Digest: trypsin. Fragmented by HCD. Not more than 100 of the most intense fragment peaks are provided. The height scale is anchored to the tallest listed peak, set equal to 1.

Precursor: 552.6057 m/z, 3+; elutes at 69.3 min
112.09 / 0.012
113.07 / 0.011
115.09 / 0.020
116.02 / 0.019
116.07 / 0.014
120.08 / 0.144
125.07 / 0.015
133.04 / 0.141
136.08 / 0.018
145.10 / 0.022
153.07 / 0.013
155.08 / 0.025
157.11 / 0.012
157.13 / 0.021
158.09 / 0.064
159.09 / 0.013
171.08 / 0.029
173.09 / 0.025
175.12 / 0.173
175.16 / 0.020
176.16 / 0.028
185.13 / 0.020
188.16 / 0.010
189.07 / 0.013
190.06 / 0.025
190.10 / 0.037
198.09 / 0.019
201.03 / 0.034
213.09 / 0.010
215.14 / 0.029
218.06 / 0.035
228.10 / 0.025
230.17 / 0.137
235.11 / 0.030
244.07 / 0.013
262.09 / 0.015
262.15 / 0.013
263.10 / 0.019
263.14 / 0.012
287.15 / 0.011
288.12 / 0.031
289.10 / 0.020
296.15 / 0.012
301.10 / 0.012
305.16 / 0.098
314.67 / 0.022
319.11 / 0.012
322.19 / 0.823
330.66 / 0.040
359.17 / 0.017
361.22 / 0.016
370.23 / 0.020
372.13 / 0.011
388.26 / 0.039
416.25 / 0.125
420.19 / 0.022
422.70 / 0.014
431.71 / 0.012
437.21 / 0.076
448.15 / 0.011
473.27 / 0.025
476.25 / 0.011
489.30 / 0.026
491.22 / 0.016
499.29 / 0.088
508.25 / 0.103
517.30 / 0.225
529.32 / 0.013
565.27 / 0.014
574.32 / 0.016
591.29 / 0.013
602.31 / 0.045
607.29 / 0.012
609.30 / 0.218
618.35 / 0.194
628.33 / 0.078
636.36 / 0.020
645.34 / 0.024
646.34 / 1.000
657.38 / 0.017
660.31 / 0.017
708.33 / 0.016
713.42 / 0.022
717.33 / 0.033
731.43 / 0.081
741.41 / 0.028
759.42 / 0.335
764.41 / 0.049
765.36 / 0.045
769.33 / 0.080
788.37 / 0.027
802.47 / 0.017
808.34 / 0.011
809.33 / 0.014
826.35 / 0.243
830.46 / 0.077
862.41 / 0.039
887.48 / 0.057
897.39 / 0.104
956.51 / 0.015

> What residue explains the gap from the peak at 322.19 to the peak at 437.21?
The gap equals 115.02 and corresponds to aspartate (D), which has a residue mass of 115.03.

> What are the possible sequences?
(tmt)-WTELAGC(cam)TADFR
ID confidence: 99%
Competing matches: none

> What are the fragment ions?
  175.12 y1
  322.19 y2
  437.21 y3
  508.25 y4
  609.30 y5
  769.33 y6
  826.35 y7
  897.39 y8
  416.25 b1
  517.30 b2
  646.34 b3
  759.42 b4
  830.46 b5
  887.48 b6
  157.11 y1-H2O
  158.09 y1-NH3
  305.16 y2-NH3
  420.19 y3-NH3
  491.22 y4-NH3
  591.29 y5-H2O
  296.15 y5-H2O²⁺
  808.34 y7-H2O
  809.33 y7-NH3
  499.29 b2-H2O
  628.33 b3-H2O
  741.41 b4-H2O
  388.26 a1
  489.30 a2
  618.35 a3
  731.43 a4
  802.47 a5
  145.10 TA-CO internal
  155.08 TA-H2O internal
  157.13 LA-CO internal
  173.09 TA internal
  185.13 LA internal
  190.06 GC(cam)-CO internal
  218.06 GC(cam) internal
  235.11 DF-CO internal
  244.07 C(cam)T-H2O internal
  262.09 C(cam)T internal
  263.10 DF internal
  288.12 TAD internal
  289.10 AGC(cam) internal
  301.10 GC(cam)T-H2O internal
  319.11 GC(cam)T internal
  448.15 C(cam)TAD internal
  112.09 immonium R-NH3
  120.08 immonium F
  133.04 immonium C(cam)
  159.09 immonium W
  230.17 whole tag

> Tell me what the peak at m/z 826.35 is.
The m/z 826.35 peak is y7, meaning the last 7 residues (GCTADFR), charge 1+.

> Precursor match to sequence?
Error -1.4 ppm vs. calculated m/z 552.6065.